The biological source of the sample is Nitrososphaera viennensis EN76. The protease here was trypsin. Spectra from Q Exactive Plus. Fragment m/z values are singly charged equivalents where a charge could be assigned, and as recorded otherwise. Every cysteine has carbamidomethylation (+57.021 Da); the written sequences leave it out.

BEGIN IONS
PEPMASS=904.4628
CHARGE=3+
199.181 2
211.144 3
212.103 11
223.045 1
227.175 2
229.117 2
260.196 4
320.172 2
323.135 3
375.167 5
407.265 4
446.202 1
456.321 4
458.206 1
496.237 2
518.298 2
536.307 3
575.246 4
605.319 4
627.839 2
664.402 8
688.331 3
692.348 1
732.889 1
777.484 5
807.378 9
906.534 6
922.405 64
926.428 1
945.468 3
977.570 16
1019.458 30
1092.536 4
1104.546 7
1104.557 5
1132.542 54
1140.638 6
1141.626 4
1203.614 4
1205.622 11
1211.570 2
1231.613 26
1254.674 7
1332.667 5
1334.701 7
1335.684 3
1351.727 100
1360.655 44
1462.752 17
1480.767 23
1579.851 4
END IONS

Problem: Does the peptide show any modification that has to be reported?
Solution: No reportable modification.

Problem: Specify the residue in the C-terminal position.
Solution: It is lysine (K).

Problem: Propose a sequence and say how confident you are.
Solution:
  YRWVSDDPLVEPNYAEIKEFLK, probability 99%

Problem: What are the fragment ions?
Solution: {"1351.73": "y11", "922.41": "b7", "1132.54": "b9", "1360.66": "b11", "1019.46": "b8", "1231.61": "b10", "1480.77": "y12", "1462.75": "y12-H2O", "977.57": "y8", "212.10": "PN internal", "807.38": "b6", "664.40": "y5", "1104.55": "a9", "1254.67": "y10", "1334.70": "y11-NH3", "906.53": "y7", "1140.64": "y9", "777.48": "y6", "375.17": "PNY internal", "1332.67": "a11", "605.32": "b4", "1203.61": "a10", "575.25": "PNYAE internal", "1579.85": "y13", "260.20": "y2", "407.27": "y3", "211.14": "PL internal", "536.31": "y4", "688.33": "PNYAEI internal", "627.84": "y10^2+", "229.12": "VE internal", "320.17": "b2", "518.30": "y4-H2O", "692.35": "b5", "446.20": "PNYA internal"}